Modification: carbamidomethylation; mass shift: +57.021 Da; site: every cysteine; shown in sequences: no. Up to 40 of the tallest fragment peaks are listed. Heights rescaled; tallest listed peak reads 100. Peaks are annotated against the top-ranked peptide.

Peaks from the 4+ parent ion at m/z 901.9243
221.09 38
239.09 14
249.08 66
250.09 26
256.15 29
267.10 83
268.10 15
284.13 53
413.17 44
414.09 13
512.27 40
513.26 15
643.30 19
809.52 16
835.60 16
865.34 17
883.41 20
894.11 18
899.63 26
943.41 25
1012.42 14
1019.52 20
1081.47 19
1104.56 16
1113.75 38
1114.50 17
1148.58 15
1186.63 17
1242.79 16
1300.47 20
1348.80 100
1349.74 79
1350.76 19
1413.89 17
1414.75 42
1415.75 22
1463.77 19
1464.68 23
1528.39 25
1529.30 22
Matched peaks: 239.09 [a2] | 249.08 [b2-H2O or y5++] | 267.10 [b2] | 284.13 [y2] | 865.34 [y8-H2O] | 883.41 [y8] | 899.63 [y22+++] | 943.41 [y23+++] | 1019.52 [y9] | 1081.47 [y26+++] | 1104.56 [y18++] | 1113.75 [y27+++] | 1148.58 [y10] | 1242.79 [y20++] | 1300.47 [y21++] | 1348.80 [y22++] | 1463.77 [y24++] | 1528.39 [y25++]
Top candidate: EHPWEVMPDLYFYR[Label:13C(6)15N(4)]DPEEIEK[Label:13C(6)15N(2)]EEQAAAEK[Label:13C(6)15N(2)]
Confidence: firm
Mods: a heavy SILAC label on R14, a heavy SILAC label on K21 and a heavy SILAC label on K29
Calculated mass: 3603.6714 Da
Precursor mass error: -0.9 ppm
Intensity explained: 51%
Bonds covered: 13 of 28
Measured neutral mass: 3603.668 Da
Stretches of unproven order: E1-H2, L10-Y11, F12-I19, E22-A27, E28-K29

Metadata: Biological source: Homo sapiens. The instrument in this experiment was Orbitrap Fusion. MS2 resolution: low (0.5 m/z tolerance).